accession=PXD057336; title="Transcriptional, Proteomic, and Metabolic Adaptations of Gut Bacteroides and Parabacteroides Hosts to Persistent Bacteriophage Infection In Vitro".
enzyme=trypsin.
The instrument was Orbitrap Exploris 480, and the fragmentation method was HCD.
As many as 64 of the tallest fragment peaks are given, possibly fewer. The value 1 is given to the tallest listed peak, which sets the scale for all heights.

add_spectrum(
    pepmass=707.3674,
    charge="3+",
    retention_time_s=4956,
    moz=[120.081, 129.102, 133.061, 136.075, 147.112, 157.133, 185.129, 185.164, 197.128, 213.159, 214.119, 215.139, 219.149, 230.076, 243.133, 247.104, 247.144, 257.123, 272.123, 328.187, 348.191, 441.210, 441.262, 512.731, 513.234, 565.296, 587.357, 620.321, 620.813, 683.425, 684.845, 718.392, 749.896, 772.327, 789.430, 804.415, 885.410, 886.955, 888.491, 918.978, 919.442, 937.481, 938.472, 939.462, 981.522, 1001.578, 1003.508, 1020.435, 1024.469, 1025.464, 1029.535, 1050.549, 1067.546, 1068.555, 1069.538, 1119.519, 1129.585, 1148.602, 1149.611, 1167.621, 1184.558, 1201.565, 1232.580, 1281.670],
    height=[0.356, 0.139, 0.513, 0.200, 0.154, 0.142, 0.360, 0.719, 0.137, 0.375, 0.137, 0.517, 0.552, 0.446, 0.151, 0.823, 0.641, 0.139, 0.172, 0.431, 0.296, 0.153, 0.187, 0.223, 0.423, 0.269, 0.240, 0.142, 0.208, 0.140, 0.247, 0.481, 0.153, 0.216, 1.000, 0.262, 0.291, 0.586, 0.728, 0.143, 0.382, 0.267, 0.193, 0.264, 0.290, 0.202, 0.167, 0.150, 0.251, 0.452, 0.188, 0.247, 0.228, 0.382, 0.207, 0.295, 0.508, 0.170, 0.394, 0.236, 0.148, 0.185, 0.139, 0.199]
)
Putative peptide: VFTPGDKC(cam)DVLVAMNAAALK
Assignment confidence: 0.90
Molecular formula: C93H154N24O28S2; Monoisotopic mass: 2119.0806 Da; Precursor mass error: -0.1 ppm; Explained intensity: 35%; Bond coverage: 9 of 19; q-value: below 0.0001
Ions assigned: y1 (147.112), y6 (587.357), y7 (718.392), y8 (789.430), y9 (888.491), y10 (1001.578), y17++ (886.955), y18++ (937.481), b2 (247.144), b3 (348.191), b9 (1020.435), b10 (1119.519), b11 (1232.580), y1-H2O (129.102), a2 (219.149), int AAA (214.119), int NAA (257.123), int DVL (328.187), imm. F (120.081)